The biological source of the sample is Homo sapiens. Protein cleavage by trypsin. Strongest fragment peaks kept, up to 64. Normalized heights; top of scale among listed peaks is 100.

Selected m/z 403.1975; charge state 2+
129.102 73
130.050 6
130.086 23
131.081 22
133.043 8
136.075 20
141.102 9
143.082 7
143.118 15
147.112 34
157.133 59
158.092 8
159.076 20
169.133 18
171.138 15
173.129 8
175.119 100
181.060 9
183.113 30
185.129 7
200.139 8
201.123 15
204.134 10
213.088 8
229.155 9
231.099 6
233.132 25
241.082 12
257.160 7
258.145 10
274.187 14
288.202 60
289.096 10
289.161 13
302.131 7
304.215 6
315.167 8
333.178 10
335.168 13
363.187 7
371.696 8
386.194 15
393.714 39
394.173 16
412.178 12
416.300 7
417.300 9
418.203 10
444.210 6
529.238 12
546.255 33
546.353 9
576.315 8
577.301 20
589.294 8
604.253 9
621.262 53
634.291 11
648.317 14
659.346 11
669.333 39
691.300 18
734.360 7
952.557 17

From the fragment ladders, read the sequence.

The precursor, m/z 403.1975 with charge state 2+, has neutral mass 804.380 Da.

Stepping through the y ions from the C-terminus, beginning from water plus a proton (19.018):
y1 147.112: +128.094 = K
y2 204.134: +57.022 = G
y3 333.178: +129.044 = E
y5 621.262: +288.084 = tentatively C(+57.02) + Q, order unknown
y6 734.360: +113.098 = L/I
End of the y ladder to MH+: 71.03 = A

These steps get as far as AL<288.084>EGK, leaving the gaps open. Leu and Ile weigh the same, so both are written L.

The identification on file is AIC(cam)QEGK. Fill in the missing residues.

C(cam)Q accounts for the 288.084 gap (calc. 288.089).
Whole peptide: calculated 804.380 Da, measured 804.380.

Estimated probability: 0.95
Matched peaks: y1-H2O at 129.102; a2 at 157.133; y5 at 621.262; y1 at 147.112; y1-NH3 at 130.086; y2 at 204.134; y3 at 333.178; immonium C(cam) at 133.043; y3-H2O at 315.167; y5-H2O^2 at 302.131; y6 at 734.360; b2 at 185.129; y4-NH3 at 444.210